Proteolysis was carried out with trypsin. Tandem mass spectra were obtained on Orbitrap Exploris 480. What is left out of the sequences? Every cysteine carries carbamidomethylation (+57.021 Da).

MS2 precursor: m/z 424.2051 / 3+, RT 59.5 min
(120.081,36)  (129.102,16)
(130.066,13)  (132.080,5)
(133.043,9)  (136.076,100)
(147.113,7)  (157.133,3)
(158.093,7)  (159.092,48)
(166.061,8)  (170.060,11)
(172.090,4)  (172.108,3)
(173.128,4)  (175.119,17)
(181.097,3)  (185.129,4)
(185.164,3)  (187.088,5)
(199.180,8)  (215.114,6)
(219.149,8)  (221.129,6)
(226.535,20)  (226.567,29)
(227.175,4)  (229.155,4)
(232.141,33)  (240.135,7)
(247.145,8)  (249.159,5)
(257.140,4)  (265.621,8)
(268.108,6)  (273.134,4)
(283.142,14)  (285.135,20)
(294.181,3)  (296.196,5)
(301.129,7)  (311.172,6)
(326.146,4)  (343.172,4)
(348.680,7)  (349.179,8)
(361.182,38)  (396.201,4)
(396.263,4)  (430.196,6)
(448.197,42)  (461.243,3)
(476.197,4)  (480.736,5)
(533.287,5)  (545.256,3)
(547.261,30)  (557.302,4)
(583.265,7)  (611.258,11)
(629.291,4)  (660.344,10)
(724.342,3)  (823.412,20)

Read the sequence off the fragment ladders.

The precursor has m/z 424.2051 and charge 3+, which gives a neutral mass of 1269.593 Da.

y series from the C-terminal end, starting value H2O + H+ (19.018):
y1 175.119: +156.101 = R
y2 232.141: +57.022 = G
y3 361.182: +129.041 = E
y4 547.261: +186.079 = W
y5 660.344: +113.083 = L/I
y6 823.412: +163.068 = Y
Going from the last y ion to the whole peptide (MH+): 447.19 = a gap of unknown composition

b ions, from the N-terminus, starting at a proton (1.007):
b ion 448.197: +447.190 = a gap of unknown composition
b ion 611.258: +163.061 = Y
b ion 724.342: +113.084 = L/I

That gives [447.190 Da]YLWEGR; these steps do not settle the rest. L is written for L/I.

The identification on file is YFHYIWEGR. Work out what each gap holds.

YFH weighs 447.191, for the gap of 447.190.
The peptide's calculated mass is 1269.593 Da.

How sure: high
Peaks accounted for: F immonium 120.081; Y immonium 136.076; y1-17 158.093; W immonium 159.092; y3-18^2+ 172.090; y1 175.119; y3^2+ 181.097; y2-17 215.114; y2 232.141; int FH-28 257.140; y4-17^2+ 265.621; int HY-28 273.134; a2 283.142; int FH 285.135; int HY 301.129; y3-18 343.172; y3 361.182; b3 448.197; y7^2+ 480.736; y4 547.261; a4 583.265; b4 611.258; y5 660.344; b5 724.342; y6 823.412